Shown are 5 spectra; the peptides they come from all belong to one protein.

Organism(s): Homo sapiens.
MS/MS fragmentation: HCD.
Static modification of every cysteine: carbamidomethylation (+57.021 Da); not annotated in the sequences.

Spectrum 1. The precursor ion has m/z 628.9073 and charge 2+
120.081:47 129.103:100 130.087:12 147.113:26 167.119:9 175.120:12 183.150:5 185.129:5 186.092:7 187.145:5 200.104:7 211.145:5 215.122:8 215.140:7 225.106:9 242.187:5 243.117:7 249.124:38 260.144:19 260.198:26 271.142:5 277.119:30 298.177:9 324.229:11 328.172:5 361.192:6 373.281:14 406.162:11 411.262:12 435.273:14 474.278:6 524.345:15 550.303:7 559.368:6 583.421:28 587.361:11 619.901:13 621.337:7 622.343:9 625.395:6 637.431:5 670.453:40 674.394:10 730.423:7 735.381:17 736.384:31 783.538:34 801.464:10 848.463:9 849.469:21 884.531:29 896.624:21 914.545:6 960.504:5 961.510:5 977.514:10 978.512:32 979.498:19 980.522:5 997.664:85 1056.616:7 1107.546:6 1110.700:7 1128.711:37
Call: KMTLISPIILK
Confidence: 0.99
Interpreted peaks: y_1-H2O (129.10); y_9 (997.66); y_6 (670.45); y_10 (1128.71); y_7 (783.54); b_8 (884.53); y_5 (583.42); y_2 (260.20); y_1 (147.11); y_8 (896.62); b_2 (260.14); y_3 (373.28); parent-H2O^2 (619.90); internal LISP (411.26); y_1-NH3 (130.09); internal PII (324.23); b_5 (587.36); b_6 (674.39); internal ISP (298.18); internal TL (215.14); b_10 (1110.70); b_2-NH3 (243.12); b_3 (361.19); b_4 (474.28); a_5 (559.37); y_2-H2O (242.19); internal PI (211.15); internal TL-CO (187.15); internal PI-CO (183.15)

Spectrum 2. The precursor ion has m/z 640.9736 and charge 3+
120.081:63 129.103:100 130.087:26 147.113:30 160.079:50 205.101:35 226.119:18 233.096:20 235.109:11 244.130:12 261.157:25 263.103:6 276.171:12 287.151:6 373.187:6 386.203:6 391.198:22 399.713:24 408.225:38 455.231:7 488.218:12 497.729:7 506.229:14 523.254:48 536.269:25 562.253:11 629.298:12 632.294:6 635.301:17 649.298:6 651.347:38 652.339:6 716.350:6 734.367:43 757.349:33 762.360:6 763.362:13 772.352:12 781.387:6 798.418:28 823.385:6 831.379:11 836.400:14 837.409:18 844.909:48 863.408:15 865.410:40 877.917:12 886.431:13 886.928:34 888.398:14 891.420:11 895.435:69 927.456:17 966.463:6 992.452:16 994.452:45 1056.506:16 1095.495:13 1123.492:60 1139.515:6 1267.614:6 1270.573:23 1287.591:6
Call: MTFRPTMEEFKDFNK
Confidence: 0.99
Interpreted peaks: y_1-H2O (129.10); y_14^2 (895.44); imm F (120.08); b_9 (1123.49); y_13^2 (844.91); y_4 (523.25); b_8 (994.45); b_6 (734.37); b_7 (865.41); y_5 (651.35); y_3 (408.23); a_2 (205.10); y_14-NH3^2 (886.93); b_12^2 (757.35); y_1 (147.11); y_6 (798.42); y_1-NH3 (130.09); b_4 (536.27); y_2 (261.16); y_6^2 (399.71); b_10 (1270.57); y_3-NH3 (391.20); b_2 (233.10); a_7 (837.41); parent-NH3^3 (635.30); y_7 (927.46); y_8 (1056.51); y_13-NH3^2 (836.40); y_4-NH3 (506.23); y_14-H2O^2 (886.43); a_9 (1095.50); internal FK (276.17); y_2-NH3 (244.13); b_9^2 (562.25); internal DF-CO (235.11); y_7-H2O^2 (455.23); b_8^2 (497.73); y_6-NH3 (781.39); b_6-H2O (716.35); a_8 (966.46); internal DF (263.10)

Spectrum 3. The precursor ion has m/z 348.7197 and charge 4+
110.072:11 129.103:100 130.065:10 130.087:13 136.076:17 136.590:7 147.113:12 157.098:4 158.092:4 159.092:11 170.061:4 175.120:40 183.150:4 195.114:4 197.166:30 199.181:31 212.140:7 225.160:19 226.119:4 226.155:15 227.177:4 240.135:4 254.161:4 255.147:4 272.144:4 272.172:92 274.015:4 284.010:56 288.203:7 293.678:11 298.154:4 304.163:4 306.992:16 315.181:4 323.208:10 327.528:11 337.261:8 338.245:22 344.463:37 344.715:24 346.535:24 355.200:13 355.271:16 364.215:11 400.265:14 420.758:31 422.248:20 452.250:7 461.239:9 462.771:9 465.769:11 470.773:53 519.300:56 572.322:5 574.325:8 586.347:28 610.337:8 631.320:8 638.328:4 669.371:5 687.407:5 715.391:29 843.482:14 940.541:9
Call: KIIPPKEWKPR
Confidence: 0.99
Interpreted peaks: y_2 (272.17); y_8^2 (519.30); y_7^2 (470.77); y_1 (175.12); parent-NH3^4 (344.46); internal II-CO (199.18); y_5 (715.39); y_4 (586.35); parent-NH3^4 isotope (344.72); y_8^3 (346.54); b_3-NH3 (338.25); y_6^2 (422.25); b_2-NH3 (225.16); b_3 (355.27); internal PK (226.16); y_3 (400.27); y_6 (843.48); internal PKE (355.20); y_4^2 (293.68); imm W (159.09); internal PPK (323.21); y_7 (940.54); b_3-H2O (337.26); internal PPKE (452.25); y_2^2 (136.59); internal PKEWK (669.37); internal KEWK (572.32); y_2-NH3 (255.15); internal II (227.18); y_1-NH3 (158.09); internal PPKEW (638.33); internal WK (315.18); y_2-H2O (254.16); internal PP (195.11)

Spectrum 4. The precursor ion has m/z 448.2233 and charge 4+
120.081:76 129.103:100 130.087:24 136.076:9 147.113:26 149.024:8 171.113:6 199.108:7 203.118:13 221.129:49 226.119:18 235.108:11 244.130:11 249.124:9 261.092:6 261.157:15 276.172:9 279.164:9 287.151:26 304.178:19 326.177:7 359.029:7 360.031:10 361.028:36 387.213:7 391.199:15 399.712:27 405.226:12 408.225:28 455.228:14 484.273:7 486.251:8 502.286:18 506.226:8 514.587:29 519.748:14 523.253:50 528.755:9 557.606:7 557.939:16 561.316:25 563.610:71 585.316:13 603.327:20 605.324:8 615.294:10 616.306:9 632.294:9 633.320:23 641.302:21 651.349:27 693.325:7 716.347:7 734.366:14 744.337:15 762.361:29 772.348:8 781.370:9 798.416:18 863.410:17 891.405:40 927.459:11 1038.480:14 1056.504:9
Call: TFRPTMEEFKDFNK
Confidence: 0.99
Interpreted peaks: y_1-H2O (129.10); imm F (120.08); y_13^3 (563.61); y_4 (523.25); a_2 (221.13); y_12^3 (514.59); y_3 (408.23); y_5 (651.35); y_6^2 (399.71); y_1 (147.11); y_1-NH3 (130.09); b_5 (603.33); internal FR (304.18); y_6 (798.42); b_7 (863.41); y_3-NH3 (391.20); y_2 (261.16); y_7-H2O^2 (455.23); y_8-H2O^2 (519.75); b_6 (734.37); b_3^2 (203.12); b_5-H2O (585.32); b_3 (405.23); y_7 (927.46); y_2-NH3 (244.13); internal FK (276.17); b_2 (249.12); y_8^2 (528.76); y_8 (1056.50); y_4-NH3 (506.23); internal RPTM (486.25); y_5^2 (326.18); internal PT (199.11); y_11^2 (693.33); b_3-H2O (387.21); b_4-H2O (484.27); internal ME (261.09); internal PT-CO (171.11)

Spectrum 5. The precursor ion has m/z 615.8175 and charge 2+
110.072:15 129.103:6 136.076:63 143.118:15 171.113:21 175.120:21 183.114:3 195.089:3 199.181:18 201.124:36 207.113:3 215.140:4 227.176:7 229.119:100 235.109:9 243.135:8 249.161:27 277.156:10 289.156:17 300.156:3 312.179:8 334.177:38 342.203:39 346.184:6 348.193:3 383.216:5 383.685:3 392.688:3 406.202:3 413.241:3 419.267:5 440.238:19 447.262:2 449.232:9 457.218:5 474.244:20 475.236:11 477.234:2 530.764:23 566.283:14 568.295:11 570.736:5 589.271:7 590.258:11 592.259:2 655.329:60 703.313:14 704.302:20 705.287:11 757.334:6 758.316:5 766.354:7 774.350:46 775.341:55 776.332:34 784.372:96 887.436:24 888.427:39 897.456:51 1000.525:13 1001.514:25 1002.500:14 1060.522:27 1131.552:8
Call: VAYIESQGAHR
Confidence: 0.99
Interpreted peaks: y_7 (784.37); imm Y (136.08); y_6 (655.33); y_8 (897.46); b_3 (334.18); y_9 (1060.52); internal YI-CO (249.16); y_9^2 (530.76); y_1 (175.12); b_2 (171.11); y_4 (440.24); imm H (110.07); a_2 (143.12); y_10^2 (566.28); y_5 (568.30); internal YI (277.16); internal AY (235.11); y_8^2 (449.23); internal IE (243.14); y_10 (1131.55); y_2 (312.18); a_4 (419.27); y_3 (383.22); internal IE-CO (215.14); internal AY-CO (207.11); y_7^2 (392.69); internal AYI (348.19); y_7-H2O^2 (383.69); internal AYIE (477.23); b_4 (447.26)

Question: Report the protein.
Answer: Lysine-specific demethylase 4B (KDM4B, O94953).

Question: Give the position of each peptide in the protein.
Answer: MTFRPTMEEFKDFNK (16-30), TFRPTMEEFKDFNK (17-30), VAYIESQGAHR (32-42), KIIPPKEWKPR (47-57), KMTLISPIILK (242-252).

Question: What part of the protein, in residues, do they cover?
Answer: The coverage comes to 48 of 1096 residues, or 4%.